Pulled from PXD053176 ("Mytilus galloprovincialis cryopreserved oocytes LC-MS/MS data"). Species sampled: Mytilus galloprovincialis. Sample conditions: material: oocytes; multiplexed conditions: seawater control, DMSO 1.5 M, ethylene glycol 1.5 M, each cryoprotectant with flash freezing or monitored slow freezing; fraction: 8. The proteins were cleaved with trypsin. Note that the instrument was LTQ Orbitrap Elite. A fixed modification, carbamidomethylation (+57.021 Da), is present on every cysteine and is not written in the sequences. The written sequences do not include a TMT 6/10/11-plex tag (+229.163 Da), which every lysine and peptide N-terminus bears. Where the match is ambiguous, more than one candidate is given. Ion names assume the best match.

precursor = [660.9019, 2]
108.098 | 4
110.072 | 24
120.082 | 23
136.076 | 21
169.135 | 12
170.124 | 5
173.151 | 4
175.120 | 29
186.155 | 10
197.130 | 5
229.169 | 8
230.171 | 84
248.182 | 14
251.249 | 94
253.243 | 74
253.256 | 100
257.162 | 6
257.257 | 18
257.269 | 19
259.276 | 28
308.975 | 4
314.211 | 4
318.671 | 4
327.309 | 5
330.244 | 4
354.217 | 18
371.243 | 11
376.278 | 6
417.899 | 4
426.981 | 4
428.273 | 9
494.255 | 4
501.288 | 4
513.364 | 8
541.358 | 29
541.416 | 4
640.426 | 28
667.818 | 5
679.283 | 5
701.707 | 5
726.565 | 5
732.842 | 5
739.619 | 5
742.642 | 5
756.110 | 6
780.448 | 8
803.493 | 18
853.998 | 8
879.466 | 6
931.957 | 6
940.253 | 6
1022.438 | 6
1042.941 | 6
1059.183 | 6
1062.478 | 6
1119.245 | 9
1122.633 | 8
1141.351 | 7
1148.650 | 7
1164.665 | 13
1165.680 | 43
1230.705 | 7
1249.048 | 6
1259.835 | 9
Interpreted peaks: y1 +R = 175.120; y3 +PV = 371.243; y6 +VYF = 780.448; b2 +PT = 428.273; b3 +L = 541.358; b4 +V = 640.426; b5 +Y = 803.493; y2-NH3 = 257.162; y3-NH3 = 354.217; y4-NH3 = 501.288; a3 = 513.364; int(TLV) = 314.211; immonium F = 120.082; immonium Y = 136.076; intact tag = 230.171
Best hit: PTLVYFPVR (confident)
Precursor error: +6.7 ppm
Share of listed intensity explained: 31%
Order not shown by the fragments: P1-T2, P7-V8